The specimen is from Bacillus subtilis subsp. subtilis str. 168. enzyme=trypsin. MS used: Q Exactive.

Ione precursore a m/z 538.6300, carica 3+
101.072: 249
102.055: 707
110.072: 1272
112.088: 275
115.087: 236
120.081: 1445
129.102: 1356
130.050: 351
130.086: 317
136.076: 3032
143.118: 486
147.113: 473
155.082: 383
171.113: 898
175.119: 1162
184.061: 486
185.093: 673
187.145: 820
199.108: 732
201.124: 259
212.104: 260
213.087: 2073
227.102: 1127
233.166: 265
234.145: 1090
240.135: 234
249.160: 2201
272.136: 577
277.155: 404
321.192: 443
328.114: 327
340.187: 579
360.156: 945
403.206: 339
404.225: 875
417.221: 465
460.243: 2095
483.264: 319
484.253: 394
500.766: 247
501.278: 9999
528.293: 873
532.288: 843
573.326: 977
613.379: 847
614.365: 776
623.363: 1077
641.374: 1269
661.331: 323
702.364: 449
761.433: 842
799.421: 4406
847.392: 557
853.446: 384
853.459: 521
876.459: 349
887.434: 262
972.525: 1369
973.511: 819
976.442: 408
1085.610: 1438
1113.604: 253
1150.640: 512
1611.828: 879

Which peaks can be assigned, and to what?
175.119 (y1+), 404.225 (y4+), 501.278 (y5+), 614.365 (y6+), 761.433 (y7+), 876.459 (y8+), 973.511 (y9+), 272.136 (b2+), 528.293 (b4+), 641.374 (b5+), 321.192 (b5++), 853.446 (b7+), 500.766 (b8++), 1113.604 (b9+), 483.264 (y5-H2O+), 484.253 (y5-NH3+), 623.363 (b5-H2O+), 613.379 (a5+), 1085.610 (a9+), 360.156 (int PDF), 101.072 (imm(Q)), 112.088 (imm(R-NH3)), 120.081 (imm(F))

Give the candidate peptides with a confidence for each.
RDQKLPDFIPTAGR
Chance of being right: 0.99
Not ruled out: none found

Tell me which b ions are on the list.
b2, b4, b5, b7, b8 and b9.

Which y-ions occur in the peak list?
y1, y4, y5, y6, y7, y8 and y9.

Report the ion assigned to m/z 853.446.
Peak m/z 853.446 -> b7+: the first 7 residues (RDQKLPD), charge 1+.

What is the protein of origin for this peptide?
GTPase HflX (hflX, P94478), residues 322 to 335.